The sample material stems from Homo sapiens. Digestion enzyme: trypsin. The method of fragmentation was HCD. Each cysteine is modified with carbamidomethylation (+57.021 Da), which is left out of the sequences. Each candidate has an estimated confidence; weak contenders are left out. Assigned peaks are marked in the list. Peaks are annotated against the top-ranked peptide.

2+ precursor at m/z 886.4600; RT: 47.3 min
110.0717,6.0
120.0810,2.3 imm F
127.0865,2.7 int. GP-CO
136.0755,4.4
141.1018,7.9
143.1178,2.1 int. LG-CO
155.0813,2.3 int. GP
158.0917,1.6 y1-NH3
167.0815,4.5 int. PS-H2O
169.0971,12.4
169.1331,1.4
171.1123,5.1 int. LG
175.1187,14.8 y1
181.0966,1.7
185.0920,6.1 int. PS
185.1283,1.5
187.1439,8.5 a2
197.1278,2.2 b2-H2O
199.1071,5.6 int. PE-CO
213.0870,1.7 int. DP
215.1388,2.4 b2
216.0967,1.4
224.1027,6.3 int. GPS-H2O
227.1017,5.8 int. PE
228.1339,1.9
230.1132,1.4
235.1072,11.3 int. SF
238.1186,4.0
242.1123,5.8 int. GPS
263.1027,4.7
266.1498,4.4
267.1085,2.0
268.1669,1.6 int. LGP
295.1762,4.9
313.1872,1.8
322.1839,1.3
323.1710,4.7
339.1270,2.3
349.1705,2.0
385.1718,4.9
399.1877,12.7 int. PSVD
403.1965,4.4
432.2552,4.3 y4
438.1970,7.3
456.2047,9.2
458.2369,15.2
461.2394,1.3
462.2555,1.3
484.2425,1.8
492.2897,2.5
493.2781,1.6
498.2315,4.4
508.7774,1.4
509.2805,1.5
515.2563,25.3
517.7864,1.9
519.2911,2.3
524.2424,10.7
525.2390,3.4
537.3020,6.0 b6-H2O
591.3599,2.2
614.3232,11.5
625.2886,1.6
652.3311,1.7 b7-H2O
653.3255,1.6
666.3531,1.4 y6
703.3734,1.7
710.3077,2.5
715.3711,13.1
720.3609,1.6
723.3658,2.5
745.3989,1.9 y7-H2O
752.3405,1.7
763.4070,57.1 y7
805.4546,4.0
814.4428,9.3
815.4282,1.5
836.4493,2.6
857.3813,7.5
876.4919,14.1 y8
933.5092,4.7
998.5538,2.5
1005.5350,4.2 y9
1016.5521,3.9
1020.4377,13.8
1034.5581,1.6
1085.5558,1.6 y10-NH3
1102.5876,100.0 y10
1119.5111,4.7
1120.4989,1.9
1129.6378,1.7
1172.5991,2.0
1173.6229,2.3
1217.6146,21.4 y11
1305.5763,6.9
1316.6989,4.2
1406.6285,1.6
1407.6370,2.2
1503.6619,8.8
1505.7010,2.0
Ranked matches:
1. TLGPSVDPEIPSFSGLR (prob. 99%)
Calculated monoisotopic mass: 1770.9152 Da | Precursor mass error: -5.5 ppm | Precursor neutral mass: 1770.905 Da | Order not shown by the fragments: T1-L2, G3-V6, S12-F13, S14-L16